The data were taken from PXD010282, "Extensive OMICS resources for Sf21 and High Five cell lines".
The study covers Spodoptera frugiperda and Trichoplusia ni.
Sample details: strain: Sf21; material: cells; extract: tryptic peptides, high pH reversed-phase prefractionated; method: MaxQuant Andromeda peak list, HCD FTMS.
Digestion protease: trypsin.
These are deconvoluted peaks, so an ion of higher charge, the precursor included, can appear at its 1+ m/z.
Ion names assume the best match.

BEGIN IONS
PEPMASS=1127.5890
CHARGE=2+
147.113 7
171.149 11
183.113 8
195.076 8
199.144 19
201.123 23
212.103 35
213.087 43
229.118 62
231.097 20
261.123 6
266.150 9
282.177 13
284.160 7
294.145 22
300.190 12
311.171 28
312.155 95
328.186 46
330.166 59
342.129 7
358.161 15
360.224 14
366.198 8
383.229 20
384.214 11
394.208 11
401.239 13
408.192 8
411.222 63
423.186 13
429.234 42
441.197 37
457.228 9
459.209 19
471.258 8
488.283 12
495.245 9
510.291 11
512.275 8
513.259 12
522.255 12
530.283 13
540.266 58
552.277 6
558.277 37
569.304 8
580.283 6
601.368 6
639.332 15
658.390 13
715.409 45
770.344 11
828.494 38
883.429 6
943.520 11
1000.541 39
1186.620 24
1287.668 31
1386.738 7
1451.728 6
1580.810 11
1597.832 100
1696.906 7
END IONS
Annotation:
m/z 147.113: y1
m/z 360.224: y3
m/z 488.283: y4
m/z 601.368: y5
m/z 658.390: y6
m/z 715.409: y7
m/z 828.494: y8
m/z 943.520: y9
m/z 1000.541: y10
m/z 1186.620: y11
m/z 1287.668: y12
m/z 1386.738: y13
m/z 1597.832: y15
m/z 1696.906: y16
m/z 231.097: b2
m/z 330.166: b3
m/z 429.234: b4
m/z 558.277: b5
m/z 471.258: y4-NH3
m/z 1580.810: y15-NH3
m/z 213.087: b2-H2O
m/z 312.155: b3-H2O
m/z 411.222: b4-H2O
m/z 540.266: b5-H2O
m/z 639.332: b6-H2O
m/z 401.239: a4
m/z 530.283: a5
m/z 171.149: int. VV-CO
m/z 183.113: int. TV-H2O
m/z 199.144: int. VV
m/z 201.123: int. TV
m/z 212.103: int. PN
m/z 229.118: int. VE
m/z 300.190: int. TVV
m/z 311.171: int. VPN
m/z 328.186: int. VVE
Best hit: ETVVEVPNVTWGDIGGLQNVK (near certain)
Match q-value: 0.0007 | Neutral mass: 2253.163 Da